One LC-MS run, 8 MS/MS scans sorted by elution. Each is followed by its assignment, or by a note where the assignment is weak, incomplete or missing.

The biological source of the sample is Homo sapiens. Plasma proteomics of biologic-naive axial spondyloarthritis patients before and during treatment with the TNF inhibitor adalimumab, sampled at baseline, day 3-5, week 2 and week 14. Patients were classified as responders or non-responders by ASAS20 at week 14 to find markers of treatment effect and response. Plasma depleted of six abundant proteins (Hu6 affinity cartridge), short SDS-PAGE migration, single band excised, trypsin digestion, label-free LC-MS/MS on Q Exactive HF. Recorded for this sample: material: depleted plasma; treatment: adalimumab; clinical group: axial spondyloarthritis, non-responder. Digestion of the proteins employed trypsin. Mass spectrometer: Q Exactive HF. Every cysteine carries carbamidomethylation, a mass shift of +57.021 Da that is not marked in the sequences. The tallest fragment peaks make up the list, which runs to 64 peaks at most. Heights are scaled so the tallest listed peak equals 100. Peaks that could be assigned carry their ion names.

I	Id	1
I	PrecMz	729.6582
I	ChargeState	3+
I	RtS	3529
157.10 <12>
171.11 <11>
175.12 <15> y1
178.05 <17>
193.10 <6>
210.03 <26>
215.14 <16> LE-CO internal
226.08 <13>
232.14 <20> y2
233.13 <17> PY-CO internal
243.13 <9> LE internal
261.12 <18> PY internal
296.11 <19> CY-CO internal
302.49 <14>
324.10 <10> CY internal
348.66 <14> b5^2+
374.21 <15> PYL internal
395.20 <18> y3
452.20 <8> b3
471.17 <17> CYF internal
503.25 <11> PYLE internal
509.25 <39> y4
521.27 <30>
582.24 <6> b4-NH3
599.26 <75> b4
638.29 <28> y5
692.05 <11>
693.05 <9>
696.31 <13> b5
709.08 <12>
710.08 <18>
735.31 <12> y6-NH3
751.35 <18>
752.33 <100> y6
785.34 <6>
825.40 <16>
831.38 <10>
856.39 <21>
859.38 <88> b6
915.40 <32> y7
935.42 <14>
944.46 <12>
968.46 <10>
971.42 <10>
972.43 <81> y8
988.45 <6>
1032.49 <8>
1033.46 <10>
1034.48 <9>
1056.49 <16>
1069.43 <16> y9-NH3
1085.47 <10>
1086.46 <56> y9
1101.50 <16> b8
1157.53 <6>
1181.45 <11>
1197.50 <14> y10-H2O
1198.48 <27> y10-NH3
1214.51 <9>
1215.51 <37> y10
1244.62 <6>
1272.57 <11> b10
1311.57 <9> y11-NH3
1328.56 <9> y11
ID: KCYFPYLENGYNQ[Deamidated]NYGR
Confidence: 0.98
Other contenders: none

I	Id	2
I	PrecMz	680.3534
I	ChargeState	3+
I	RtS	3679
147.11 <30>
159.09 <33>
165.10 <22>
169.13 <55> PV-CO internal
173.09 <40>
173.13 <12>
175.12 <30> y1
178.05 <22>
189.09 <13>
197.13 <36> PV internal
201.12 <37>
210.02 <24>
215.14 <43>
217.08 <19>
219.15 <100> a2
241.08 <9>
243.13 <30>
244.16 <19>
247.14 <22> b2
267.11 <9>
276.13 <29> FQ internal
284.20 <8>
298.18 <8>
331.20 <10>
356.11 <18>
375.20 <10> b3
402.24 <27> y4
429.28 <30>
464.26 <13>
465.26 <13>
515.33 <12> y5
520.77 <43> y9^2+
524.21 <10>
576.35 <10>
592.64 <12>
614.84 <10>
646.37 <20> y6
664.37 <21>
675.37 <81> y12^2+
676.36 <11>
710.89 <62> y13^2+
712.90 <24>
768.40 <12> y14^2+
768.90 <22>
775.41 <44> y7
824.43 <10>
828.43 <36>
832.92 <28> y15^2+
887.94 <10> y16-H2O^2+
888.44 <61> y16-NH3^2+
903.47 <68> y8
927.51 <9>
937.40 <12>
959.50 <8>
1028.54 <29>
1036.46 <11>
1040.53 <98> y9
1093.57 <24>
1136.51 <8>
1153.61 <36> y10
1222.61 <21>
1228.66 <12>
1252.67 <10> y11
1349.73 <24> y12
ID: VFQEDAPVIHQEMIGGLR
Confidence: 0.99
Other contenders: none

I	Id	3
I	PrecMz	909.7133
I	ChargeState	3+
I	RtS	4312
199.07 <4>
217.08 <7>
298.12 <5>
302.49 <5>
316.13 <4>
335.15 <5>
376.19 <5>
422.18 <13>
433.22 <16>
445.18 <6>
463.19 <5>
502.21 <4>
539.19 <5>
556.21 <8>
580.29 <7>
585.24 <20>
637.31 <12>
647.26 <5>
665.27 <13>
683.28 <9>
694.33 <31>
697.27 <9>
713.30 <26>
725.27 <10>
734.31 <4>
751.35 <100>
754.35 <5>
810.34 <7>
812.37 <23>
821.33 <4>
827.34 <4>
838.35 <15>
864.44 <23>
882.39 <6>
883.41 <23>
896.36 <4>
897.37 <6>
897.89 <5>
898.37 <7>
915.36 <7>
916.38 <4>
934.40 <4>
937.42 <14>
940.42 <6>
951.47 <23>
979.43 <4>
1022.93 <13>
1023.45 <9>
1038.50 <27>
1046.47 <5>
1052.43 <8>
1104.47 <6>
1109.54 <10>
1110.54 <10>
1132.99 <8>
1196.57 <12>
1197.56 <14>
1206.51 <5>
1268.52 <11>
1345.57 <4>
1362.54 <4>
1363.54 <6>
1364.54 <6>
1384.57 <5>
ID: unassigned

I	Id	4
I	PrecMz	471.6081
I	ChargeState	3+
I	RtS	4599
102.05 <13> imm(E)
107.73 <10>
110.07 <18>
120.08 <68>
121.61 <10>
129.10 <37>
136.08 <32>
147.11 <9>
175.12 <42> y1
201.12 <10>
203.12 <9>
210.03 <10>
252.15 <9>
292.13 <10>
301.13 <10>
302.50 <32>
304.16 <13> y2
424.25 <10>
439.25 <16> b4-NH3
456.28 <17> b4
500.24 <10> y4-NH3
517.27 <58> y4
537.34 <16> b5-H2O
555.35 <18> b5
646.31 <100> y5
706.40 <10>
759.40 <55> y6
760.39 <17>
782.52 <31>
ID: QTIIVVLENVQ[Deamidated]R
Confidence: 0.98
Other contenders: none

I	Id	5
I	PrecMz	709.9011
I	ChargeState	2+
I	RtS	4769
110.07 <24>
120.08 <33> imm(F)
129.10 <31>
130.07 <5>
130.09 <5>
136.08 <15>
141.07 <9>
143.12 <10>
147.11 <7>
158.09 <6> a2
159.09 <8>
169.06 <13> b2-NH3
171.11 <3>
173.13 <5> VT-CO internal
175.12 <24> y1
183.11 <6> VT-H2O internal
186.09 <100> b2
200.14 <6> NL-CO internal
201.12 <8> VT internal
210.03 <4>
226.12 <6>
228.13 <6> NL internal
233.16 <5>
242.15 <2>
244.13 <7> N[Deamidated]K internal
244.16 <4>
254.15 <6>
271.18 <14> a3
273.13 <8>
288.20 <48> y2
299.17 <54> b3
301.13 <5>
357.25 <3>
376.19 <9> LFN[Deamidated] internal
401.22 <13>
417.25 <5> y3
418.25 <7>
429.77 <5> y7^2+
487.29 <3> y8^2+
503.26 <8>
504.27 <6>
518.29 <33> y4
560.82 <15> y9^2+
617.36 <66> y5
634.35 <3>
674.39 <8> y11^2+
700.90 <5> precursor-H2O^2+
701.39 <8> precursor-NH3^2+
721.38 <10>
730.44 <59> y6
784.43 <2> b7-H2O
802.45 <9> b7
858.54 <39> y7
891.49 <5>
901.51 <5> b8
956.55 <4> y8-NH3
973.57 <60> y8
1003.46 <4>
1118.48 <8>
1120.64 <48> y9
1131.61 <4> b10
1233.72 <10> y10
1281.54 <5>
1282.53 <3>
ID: ANLFN[Deamidated]KLVTELR
Confidence: 0.99
Other contenders: none

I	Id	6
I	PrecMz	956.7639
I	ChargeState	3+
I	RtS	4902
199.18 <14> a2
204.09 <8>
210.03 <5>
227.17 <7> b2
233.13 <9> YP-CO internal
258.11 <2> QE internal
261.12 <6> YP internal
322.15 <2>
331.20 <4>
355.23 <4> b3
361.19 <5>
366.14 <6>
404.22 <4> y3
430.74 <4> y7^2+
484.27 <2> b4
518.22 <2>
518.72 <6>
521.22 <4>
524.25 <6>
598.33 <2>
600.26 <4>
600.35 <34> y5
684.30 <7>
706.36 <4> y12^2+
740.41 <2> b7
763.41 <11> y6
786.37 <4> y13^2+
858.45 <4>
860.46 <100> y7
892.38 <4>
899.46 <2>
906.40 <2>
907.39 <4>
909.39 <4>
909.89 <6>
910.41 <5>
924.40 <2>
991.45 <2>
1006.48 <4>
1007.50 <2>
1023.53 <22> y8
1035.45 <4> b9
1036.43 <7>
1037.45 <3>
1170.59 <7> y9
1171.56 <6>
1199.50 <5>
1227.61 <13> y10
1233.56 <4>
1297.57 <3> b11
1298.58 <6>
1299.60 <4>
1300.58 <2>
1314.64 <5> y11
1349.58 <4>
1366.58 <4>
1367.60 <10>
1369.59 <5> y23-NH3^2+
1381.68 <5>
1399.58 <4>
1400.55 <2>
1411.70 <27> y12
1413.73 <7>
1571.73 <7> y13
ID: LLQEGQALEYVCPSGFYPYPVQTR with an iron(III) ion in place of three protons (+52.911 Da) (unlocalised)
Confidence: 0.90
Other contenders: none

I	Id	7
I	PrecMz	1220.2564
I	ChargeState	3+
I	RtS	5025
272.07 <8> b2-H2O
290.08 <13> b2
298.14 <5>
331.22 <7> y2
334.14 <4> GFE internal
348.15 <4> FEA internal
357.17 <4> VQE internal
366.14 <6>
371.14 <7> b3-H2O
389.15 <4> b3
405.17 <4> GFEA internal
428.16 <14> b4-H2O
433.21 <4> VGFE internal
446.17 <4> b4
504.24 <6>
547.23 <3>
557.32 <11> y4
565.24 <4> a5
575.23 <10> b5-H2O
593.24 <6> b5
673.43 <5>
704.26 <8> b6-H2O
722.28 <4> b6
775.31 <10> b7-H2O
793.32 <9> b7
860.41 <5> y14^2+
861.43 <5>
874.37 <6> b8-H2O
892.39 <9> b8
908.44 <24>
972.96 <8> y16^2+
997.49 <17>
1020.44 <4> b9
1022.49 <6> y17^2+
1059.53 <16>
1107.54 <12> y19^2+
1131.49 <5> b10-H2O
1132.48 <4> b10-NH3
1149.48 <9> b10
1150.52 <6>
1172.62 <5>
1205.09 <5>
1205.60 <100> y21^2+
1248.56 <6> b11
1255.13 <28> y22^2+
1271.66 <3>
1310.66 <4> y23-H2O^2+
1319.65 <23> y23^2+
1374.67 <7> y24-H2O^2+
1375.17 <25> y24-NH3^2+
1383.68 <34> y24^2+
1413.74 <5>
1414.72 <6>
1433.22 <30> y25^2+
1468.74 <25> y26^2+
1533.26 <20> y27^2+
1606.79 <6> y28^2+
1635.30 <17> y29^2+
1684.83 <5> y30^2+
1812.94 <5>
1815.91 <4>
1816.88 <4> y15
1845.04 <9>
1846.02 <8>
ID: ECVGFEAVQEVPVGLVQPASATLYDYYN[Deamidated]PERR as its M+1 isotope
Confidence: 0.90
Other contenders: none

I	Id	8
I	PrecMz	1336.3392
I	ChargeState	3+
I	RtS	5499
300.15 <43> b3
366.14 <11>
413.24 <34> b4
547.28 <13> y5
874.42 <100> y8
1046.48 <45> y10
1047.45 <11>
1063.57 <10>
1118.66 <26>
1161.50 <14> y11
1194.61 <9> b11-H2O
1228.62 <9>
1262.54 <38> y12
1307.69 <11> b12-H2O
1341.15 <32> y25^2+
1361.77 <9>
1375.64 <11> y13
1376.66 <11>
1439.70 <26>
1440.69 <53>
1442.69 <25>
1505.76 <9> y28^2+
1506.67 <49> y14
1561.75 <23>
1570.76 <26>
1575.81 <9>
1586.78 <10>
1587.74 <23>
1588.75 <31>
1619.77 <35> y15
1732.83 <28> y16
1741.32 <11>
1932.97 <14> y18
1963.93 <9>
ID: GIEILN[Deamidated]QVQESLPELSNHASILIMLTDGDPTEGVTDR as its M+1 isotope
Confidence: 0.70
Other contenders: GIEILNQVQ[Deamidated]ESLPELSNHASILIMLTDGDPTEGVTDR as its M+1 isotope (confidence 0.15); anything else (confidence 0.15)